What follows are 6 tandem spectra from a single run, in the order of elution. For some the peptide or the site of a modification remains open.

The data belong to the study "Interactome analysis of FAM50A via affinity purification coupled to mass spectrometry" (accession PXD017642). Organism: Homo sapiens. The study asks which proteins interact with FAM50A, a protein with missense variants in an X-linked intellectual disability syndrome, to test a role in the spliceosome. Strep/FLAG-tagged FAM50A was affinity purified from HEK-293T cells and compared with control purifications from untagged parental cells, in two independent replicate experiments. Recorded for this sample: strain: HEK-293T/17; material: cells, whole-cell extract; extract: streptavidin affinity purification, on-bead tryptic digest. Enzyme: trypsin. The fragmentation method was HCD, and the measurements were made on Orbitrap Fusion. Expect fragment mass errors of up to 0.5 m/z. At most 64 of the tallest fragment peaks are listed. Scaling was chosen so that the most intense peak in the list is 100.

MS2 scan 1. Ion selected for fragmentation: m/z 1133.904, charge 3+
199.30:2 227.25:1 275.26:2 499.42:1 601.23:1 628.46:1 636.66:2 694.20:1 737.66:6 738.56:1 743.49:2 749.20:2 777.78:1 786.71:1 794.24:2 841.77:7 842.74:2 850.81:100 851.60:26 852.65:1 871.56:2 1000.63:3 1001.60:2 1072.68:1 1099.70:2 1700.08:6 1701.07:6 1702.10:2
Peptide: no confident match

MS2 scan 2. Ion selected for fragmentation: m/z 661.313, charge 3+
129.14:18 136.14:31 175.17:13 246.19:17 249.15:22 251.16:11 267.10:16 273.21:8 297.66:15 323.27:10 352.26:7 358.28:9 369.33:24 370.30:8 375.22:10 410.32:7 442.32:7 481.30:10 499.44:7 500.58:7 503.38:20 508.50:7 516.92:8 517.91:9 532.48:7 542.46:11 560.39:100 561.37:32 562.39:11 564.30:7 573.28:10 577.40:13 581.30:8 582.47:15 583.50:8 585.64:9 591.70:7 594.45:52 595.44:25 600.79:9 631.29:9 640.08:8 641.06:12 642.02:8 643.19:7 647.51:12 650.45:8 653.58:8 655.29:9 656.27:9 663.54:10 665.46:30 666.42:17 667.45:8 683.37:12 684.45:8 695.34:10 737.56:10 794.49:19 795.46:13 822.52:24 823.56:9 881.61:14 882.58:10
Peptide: QKTPGN[+0.9840]GDGGSTSEAPQPPR
Certainty: strong
Modified residues: deamidation on N6 | Intensity explained: 29% | Order taken from the database: Q1-K2, P4-G7, D8-T12, P16-Q17
Interpreted peaks: 129.14 is b2(2+) | 175.17 is y1 | 352.26 is y3-NH3 | 358.28 is b3 | 369.33 is y3 | 370.30 is y3 iso1 | 542.46 is b12-H2O(2+) | 577.40 is y5-NH3 | 594.45 is y5 | 595.44 is y5 iso1 | 665.46 is y6 | 684.45 is b7 | 794.49 is y7 | 881.61 is y8 | 882.58 is y8 iso1

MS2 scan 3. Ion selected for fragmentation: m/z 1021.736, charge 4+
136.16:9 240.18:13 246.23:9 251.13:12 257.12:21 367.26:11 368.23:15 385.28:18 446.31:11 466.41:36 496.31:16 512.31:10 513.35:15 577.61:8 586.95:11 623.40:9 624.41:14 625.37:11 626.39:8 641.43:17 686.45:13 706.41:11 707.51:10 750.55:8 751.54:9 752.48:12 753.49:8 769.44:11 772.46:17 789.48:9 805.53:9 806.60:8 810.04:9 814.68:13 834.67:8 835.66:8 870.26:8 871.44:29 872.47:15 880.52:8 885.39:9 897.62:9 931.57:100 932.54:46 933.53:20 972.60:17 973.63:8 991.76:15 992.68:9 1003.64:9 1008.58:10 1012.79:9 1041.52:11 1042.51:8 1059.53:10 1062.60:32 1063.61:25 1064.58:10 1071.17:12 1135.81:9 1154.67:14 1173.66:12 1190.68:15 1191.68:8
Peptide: TQHEEFVTSLAQQQQQQQQQQQQLQMPQMEAEVK at M+1
Certainty: weak
Other candidates: TQHEEFVTSLAQQQ[+0.9840]QQQQQQQQQLQMPQMEAEVK, very weak
Interpreted peaks, taking the likeliest candidate: 246.23 is y2 | 367.26 is b3 | 446.31 is y4 | 466.41 is y8(2+) | 496.31 is b4 | 586.95 is b10(2+) | 686.45 is b12(2+) | 706.41 is y6 | 750.55 is b13(2+) | 772.46 is b6 | 814.68 is b14(2+) | 871.44 is b7 | 872.47 is b7 iso1 | 931.57 is y8 | 932.54 is y8 iso1 | 972.60 is b8 or y16(2+) | 1041.52 is b9-H2O | 1059.53 is b9 | 1062.60 is y9 | 1063.61 is y9 iso1 | 1154.67 is b10-H2O | 1173.66 is y10-NH3 | 1190.68 is y10 | 1191.68 is y10 iso1

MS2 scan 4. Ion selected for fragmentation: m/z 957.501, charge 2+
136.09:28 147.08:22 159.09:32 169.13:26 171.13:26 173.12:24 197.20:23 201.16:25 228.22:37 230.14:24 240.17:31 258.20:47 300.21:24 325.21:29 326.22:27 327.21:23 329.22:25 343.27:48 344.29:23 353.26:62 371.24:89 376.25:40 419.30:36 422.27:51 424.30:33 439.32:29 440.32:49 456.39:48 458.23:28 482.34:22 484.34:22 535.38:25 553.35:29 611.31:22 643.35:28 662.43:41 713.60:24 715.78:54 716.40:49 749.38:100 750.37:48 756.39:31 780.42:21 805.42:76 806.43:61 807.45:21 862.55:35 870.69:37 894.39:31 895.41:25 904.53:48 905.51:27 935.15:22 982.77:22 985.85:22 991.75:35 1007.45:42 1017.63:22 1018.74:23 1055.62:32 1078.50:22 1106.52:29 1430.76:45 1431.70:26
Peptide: ISLGLPVGAVINCADN[+0.9840]TGAK
Certainty: strong
Interpreted peaks: 147.08 is y1 | 173.12 is a2 | 201.16 is b2 | 343.27 is a4 | 353.26 is b4-H2O | 371.24 is b4 | 376.25 is y4 | 484.34 is b5 | 553.35 is a6 | 662.43 is b7-H2O | 715.78 is y15(2+) | 780.42 is y8 | 894.39 is y9 | 1007.45 is y10 | 1106.52 is y11 | 1430.76 is y15 | 1431.70 is y15 iso1

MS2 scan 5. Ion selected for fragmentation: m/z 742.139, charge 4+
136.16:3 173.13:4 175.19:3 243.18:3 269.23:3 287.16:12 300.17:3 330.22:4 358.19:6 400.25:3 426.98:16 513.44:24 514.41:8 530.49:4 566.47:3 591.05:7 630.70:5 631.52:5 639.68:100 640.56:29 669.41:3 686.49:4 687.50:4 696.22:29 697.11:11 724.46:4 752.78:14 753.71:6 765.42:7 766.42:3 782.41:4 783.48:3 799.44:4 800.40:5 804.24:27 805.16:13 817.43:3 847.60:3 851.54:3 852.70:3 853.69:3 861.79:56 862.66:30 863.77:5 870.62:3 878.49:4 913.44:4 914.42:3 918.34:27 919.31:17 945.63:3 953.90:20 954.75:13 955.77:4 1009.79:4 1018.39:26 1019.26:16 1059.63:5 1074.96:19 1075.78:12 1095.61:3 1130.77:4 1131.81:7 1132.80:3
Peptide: unassigned

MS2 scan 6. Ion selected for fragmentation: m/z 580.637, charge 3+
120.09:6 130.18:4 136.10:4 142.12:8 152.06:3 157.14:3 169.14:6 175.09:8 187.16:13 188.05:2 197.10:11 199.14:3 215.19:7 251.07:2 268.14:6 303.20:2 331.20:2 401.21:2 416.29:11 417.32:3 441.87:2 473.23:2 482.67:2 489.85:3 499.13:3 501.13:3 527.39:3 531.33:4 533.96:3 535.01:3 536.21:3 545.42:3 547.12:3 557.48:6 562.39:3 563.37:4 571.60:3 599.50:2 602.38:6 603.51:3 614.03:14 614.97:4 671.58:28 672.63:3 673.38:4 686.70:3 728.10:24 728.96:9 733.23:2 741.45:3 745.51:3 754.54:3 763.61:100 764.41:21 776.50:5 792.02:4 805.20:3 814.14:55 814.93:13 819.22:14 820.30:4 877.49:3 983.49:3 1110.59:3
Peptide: LTAIDILTTCAADIQR plus a sodium ion in place of a proton (+21.982 Da), site not determined
Certainty: weak
Interpreted peaks: 157.14 is y1-H2O | 175.09 is y1 | 187.16 is a2 | 197.10 is b2-H2O | 215.19 is b2 | 303.20 is y2 | 416.29 is y3 | 417.32 is y3 iso1 | 489.85 is y9(2+) | 531.33 is y4 | 536.21 is b5 | 602.38 is y5 | 603.51 is y5 iso1 | 671.58 is y12(2+) | 673.38 is y6 | 728.10 is y13(2+) | 763.61 is y14(2+) | 776.50 is y7 | 814.14 is y15(2+) | 877.49 is y8